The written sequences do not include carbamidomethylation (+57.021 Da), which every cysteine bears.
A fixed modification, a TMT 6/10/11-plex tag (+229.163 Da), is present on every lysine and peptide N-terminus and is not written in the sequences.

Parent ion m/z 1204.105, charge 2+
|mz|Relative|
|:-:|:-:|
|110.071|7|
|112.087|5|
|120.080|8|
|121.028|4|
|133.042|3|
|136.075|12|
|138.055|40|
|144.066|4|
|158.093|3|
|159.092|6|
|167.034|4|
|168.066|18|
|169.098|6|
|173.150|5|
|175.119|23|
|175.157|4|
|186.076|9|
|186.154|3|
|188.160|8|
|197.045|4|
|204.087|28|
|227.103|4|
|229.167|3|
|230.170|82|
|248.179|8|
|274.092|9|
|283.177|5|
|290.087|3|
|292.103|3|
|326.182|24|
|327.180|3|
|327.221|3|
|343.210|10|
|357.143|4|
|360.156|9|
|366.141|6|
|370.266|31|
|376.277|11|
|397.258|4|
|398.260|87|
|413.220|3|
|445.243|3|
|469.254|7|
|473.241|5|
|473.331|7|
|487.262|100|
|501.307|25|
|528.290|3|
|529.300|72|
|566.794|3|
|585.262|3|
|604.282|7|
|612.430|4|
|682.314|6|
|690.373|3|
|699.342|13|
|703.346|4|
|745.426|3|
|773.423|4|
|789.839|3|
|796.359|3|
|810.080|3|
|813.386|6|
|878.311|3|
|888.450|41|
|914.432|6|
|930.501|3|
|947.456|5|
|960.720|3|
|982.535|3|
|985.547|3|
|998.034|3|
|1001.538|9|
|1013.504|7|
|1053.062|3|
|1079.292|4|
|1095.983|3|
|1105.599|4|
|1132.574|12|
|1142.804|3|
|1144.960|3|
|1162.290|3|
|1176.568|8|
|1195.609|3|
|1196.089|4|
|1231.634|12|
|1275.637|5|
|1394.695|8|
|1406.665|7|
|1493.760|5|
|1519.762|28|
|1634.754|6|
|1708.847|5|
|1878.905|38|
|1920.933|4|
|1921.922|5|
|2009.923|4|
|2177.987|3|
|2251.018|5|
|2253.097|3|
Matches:
- PAMPFDLMVYVTNPDGSPAR (high, 99%)
Modified residues: only the fixed ones
Chemical formula: C105[13C]4H168N25[15N]O31S2
Theoretical neutral mass: 2406.1915 Da
Share of listed intensity explained: 72%
Bond coverage: 15 of 19
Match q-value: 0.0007
Protein: Complement C3 (C3, Q2UVX4)
Taxon: Bos taurus
Residues whose order the peaks leave open: P4-F5, P14-D15, G16-S17, P18-A19
Annotation: y_1 = 175.119 | y_3 = 343.210 | y_5 = 487.262 | y_7 = 699.342 | y_8 = 813.386 | y_9 = 914.432 | y_10 = 1013.504 | y_11 = 1176.568 | y_12 = 1275.637 | y_13 = 1406.665 | y_14 = 1519.762 | y_15 = 1634.754 | y_17 = 1878.905 | y_18 = 2009.923 | b_1 = 327.221 | b_2 = 398.260 | b_3 = 529.300 | b_5 = 773.423 | b_6 = 888.450 | b_7 = 1001.538 | b_8 = 1132.574 | b_9 = 1231.634 | b_10 = 1394.695 | b_11 = 1493.760 | b_13 = 1708.847 | b_15 = 1920.933 | y_1-NH3 = 158.093 | y_3-NH3 = 326.182 | y_4-NH3 = 413.220 | y_5-H2O = 469.254 | y_6-NH3 = 585.262 | y_7-NH3 = 682.314 | y_8-NH3 = 796.359 | a_2 = 370.266 | a_3 = 501.307 | a_5 = 745.426 | parent-NH3 2+ = 1195.609 | internal PA = 169.098 | internal PDGS = 357.143 | internal PFD = 360.156 | internal PFDL = 473.241 | internal PFDLM = 604.282 | internal PFDLMV = 703.346 | imm. R-NH3 = 112.087 | imm. F = 120.080 | imm. Y = 136.075 | tag ion = 230.170 | b_15 isotope = 1921.922

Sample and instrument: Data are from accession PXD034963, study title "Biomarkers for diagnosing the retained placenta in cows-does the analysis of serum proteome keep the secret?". The sample originates from Bos taurus. Serum proteins (35 µg) reduced with DTT, alkylated with iodoacetamide, acetone-precipitated, trypsin-digested, TMT sixplex labelled with pooled internal standard; nanoLC on C18 50 cm column, 120 min gradient, Q Exactive DDA. Experimental condition: material: serum; time: 12-24 h after calving; mixed groups: retained placenta and physiologic puerperium samples plus pooled internal standard. Digest: trypsin. MS used: Q Exactive.